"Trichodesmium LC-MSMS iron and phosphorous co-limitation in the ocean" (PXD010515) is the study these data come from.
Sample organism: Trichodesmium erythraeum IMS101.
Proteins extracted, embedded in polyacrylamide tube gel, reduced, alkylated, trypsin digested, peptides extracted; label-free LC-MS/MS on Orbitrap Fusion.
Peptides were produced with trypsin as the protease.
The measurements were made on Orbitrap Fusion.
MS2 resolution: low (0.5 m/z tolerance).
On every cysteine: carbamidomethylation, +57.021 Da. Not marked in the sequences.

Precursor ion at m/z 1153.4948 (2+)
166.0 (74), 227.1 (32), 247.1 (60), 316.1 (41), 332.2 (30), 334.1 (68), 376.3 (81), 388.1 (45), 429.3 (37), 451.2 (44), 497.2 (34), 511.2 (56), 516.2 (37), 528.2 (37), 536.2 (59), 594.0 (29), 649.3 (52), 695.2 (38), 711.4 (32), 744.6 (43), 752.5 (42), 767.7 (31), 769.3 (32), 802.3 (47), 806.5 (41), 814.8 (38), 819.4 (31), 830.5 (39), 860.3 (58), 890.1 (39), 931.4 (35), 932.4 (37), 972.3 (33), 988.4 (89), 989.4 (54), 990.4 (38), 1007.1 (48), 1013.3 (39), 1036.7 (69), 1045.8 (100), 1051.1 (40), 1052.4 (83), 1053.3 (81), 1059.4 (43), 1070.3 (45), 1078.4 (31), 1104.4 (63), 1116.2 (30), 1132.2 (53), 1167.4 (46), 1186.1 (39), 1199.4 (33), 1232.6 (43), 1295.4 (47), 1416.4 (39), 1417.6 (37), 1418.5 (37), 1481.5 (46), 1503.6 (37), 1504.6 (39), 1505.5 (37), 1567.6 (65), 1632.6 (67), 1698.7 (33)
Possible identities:
  VM(ox)SYIESGQQDGAQM(ox)LCGGSR (99%)
PTMs: oxidation on M2 and oxidation on M15; Monoisotopic mass: 2304.9773 Da; Share of listed intensity explained: 21%; Bonds covered: 10 of 20; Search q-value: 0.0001; Observed mass: 2304.975 Da; Order taken from the database: V1-M2, I5-E6, S7-Q9, G12-M15, G18-R21
Identified fragments:
376.3  y4
536.2  y5
649.3  y6
1052.4  y10
1167.4  y11
1295.4  y12
1567.6  y15
247.1  b2
334.1  b3
497.2  b4
316.1  b3-H2O